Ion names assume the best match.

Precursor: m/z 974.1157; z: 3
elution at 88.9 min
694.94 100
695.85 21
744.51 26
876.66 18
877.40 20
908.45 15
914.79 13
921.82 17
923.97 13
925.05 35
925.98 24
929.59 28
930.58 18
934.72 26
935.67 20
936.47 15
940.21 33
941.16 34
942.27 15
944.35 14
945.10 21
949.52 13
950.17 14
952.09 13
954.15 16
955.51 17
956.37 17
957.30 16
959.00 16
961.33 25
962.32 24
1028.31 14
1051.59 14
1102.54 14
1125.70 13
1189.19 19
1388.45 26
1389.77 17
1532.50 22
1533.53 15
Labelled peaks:
694.94,y13^2
744.51,y14^2
921.82,y18^2
941.16,p-H3PO4^3
1388.45,y13
1532.50,b15
1533.53,b15 M+1
Best hit: (-17.03)-QVS(+79.97)VTNDGSQLGALVPSEC(+57.02)GDLSDPALK (prob. 0.25) or (-17.03)-QVSVTNDGS(+79.97)QLGALVPSEC(+57.02)GDLSDPALK (prob. 0.20) or (-17.03)-QVSVT(+79.97)NDGSQLGALVPSEC(+57.02)GDLSDPALK (prob. 0.10) or anything else (prob. 0.45)

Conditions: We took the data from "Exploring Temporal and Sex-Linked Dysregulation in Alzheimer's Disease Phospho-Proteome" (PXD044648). Taxonomy: Mus musculus. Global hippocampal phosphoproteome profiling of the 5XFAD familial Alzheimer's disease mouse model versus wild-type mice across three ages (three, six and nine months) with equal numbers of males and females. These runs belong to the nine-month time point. Sample conditions: material: hippocampus; time: 9 months of age; extract: TiO2-enriched phosphopeptides. The sample was digested using trypsin. Mass spectrometer LTQ Orbitrap Elite, fragmentation CID. Fragments were measured at unit resolution, so match them within 0.5 m/z.